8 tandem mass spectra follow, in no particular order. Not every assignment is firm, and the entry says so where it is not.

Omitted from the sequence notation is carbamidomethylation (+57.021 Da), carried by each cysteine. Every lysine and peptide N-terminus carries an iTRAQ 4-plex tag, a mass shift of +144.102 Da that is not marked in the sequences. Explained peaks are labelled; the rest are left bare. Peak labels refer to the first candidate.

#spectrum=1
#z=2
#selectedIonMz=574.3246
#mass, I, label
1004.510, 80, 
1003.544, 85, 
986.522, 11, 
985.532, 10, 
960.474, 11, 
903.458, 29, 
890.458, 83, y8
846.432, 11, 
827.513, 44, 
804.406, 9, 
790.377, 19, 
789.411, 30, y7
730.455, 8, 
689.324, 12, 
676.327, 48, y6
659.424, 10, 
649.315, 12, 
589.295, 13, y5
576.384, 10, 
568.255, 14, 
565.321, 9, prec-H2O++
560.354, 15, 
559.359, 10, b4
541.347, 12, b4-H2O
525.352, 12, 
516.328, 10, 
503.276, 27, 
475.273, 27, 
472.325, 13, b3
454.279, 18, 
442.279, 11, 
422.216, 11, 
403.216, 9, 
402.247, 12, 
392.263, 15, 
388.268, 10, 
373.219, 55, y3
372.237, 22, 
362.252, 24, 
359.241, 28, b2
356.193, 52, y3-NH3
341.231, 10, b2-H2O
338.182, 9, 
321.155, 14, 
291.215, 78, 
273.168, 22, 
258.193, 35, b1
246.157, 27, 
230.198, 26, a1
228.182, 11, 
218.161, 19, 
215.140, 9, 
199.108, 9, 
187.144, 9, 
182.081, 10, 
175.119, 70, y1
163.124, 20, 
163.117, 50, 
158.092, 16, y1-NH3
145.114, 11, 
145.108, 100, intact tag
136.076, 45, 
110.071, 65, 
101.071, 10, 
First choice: LTISSEPTR (confident, 99%)

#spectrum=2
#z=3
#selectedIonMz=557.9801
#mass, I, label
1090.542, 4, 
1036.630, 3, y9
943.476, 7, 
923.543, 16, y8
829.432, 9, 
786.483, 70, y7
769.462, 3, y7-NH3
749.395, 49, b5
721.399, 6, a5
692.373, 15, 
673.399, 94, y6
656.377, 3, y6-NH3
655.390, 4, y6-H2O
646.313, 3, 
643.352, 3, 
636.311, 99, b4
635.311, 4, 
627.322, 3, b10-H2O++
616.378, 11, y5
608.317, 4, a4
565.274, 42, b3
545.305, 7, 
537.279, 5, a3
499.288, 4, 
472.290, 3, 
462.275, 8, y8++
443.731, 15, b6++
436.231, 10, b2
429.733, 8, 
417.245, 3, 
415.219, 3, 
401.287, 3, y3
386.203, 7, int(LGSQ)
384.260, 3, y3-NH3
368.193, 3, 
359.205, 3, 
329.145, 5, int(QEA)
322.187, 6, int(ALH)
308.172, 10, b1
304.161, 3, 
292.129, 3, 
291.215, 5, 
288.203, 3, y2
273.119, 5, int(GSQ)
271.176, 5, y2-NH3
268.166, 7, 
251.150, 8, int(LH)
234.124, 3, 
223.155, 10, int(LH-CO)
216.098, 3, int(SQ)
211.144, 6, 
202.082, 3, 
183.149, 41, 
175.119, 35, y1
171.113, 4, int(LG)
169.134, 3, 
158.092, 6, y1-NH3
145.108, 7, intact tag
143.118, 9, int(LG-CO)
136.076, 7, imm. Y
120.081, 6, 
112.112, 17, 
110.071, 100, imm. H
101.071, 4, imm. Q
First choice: YQEALHLGSQLLR (confident, 99%)

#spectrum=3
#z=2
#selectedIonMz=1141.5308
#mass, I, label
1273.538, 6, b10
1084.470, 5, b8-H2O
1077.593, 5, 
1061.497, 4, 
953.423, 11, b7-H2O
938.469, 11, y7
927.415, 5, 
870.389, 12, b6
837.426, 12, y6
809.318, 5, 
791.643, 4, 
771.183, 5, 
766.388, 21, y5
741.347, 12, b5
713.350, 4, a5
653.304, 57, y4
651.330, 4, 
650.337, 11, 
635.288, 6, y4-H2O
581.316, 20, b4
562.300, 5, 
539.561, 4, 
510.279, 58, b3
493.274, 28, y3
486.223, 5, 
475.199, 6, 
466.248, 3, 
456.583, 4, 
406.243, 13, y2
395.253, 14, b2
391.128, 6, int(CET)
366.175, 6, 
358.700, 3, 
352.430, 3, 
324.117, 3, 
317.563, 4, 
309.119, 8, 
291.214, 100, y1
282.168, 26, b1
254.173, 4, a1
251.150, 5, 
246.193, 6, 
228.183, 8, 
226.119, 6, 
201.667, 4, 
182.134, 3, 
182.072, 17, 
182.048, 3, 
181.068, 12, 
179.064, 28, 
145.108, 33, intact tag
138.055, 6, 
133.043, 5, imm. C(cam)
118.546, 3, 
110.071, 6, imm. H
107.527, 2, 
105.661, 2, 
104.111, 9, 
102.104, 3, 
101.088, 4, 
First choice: HLDACETMGNATAICSDK (confident, 99%)

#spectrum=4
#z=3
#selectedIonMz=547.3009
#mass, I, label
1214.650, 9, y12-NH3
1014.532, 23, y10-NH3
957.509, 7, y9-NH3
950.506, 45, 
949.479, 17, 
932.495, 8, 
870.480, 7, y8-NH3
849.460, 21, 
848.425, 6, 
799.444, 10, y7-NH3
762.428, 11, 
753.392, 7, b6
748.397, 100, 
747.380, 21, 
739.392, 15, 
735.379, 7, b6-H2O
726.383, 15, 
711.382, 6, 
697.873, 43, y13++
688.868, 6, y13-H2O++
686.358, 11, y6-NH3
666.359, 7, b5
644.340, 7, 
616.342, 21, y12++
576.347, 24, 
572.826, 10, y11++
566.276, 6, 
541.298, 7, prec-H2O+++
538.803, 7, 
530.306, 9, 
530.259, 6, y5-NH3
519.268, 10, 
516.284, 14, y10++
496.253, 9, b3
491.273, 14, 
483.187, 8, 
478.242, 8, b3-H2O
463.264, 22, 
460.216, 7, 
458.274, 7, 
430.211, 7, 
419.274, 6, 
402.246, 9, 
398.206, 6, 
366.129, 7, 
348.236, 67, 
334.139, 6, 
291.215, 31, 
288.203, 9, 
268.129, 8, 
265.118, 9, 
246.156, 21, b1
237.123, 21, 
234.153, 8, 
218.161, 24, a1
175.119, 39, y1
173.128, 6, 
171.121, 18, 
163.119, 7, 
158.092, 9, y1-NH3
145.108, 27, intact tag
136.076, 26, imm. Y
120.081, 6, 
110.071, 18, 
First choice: TYSLGSALRPSTSR (confident, 99%)

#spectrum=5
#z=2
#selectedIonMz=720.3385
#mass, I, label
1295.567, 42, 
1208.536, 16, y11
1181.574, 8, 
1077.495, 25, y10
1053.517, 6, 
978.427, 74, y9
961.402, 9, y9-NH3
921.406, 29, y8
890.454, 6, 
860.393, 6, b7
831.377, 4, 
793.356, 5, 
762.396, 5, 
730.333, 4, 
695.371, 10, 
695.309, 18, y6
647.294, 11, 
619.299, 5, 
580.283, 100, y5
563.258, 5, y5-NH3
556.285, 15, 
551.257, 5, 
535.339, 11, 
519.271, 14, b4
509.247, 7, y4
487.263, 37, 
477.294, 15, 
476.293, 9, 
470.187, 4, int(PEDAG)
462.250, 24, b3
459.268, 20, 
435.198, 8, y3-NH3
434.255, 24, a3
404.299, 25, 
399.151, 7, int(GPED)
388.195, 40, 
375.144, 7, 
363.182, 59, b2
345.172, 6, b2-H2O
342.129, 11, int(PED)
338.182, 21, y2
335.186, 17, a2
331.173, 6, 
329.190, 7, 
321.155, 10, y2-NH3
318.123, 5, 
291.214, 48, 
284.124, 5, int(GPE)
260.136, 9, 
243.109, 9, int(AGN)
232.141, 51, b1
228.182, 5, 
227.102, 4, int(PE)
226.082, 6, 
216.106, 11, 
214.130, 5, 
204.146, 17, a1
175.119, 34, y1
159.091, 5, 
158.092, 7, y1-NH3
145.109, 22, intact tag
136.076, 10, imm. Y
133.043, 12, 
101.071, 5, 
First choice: SMVGPEDAGNYR (confident, 99%)

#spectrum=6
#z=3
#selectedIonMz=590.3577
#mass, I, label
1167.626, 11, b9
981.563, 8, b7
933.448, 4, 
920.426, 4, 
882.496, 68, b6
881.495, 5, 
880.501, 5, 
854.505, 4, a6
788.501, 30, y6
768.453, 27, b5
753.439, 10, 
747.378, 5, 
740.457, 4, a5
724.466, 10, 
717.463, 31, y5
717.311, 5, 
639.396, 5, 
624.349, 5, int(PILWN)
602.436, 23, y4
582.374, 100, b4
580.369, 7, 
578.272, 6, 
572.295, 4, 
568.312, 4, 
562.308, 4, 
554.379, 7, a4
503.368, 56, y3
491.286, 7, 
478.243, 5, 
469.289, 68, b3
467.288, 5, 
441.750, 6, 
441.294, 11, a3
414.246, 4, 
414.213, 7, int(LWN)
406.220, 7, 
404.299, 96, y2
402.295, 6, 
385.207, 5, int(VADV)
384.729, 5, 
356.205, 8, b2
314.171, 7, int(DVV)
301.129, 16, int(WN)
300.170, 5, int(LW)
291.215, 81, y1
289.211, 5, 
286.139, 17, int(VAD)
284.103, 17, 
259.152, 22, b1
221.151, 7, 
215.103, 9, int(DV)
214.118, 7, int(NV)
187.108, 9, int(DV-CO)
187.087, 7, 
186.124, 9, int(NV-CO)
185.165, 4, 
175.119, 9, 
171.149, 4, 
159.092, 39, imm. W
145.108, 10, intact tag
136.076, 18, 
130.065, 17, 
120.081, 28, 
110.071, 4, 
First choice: NPILWNVADVVIK (confident, 99%)

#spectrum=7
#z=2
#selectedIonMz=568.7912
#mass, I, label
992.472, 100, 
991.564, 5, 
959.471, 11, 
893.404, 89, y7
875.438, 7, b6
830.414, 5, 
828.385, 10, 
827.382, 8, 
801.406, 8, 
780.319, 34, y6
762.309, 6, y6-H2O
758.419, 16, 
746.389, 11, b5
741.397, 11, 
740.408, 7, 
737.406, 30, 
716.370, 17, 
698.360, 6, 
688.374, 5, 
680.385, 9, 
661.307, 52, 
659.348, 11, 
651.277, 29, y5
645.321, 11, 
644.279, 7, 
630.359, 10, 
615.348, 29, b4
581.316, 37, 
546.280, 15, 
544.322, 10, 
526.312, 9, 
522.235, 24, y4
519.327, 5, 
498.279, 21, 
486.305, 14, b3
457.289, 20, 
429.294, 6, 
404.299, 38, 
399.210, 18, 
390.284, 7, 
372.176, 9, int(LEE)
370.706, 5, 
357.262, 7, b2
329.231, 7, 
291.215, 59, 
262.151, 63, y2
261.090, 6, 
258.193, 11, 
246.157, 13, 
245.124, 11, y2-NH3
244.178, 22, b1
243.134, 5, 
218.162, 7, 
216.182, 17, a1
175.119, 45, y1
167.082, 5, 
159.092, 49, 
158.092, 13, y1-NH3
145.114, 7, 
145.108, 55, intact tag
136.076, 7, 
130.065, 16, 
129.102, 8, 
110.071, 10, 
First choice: VLEEMESR (confident, 99%)

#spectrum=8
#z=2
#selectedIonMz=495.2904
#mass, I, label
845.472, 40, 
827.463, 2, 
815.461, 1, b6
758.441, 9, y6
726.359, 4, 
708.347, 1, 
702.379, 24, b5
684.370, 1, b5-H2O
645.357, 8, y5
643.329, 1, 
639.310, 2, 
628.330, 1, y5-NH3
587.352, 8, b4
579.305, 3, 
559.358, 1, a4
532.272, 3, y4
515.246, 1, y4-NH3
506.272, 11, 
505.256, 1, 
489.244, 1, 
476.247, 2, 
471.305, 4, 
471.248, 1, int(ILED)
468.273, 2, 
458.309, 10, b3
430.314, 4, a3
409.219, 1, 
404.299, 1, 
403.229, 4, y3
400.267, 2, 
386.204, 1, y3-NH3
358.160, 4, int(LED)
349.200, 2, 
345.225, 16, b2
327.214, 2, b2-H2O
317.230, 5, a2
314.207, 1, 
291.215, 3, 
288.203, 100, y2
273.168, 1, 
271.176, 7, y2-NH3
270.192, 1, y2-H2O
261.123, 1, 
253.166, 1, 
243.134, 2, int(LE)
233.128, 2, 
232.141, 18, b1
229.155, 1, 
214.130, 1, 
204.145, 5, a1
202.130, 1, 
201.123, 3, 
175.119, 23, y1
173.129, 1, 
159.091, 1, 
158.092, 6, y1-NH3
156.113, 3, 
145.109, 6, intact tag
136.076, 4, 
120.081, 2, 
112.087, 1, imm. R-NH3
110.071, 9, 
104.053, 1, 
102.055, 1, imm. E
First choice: SILEDLR (likely, 80%); else SLLEDIR (unlikely, 15%)

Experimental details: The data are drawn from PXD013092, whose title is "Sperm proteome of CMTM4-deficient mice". The biological material was derived from Mus musculus. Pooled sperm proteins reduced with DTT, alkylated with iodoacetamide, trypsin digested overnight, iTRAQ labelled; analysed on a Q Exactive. Sample details: material: sperm; itraq mix: Cmtm4 knockout and wild type. Digested with trypsin. Measurements were performed with Q Exactive as the instrument.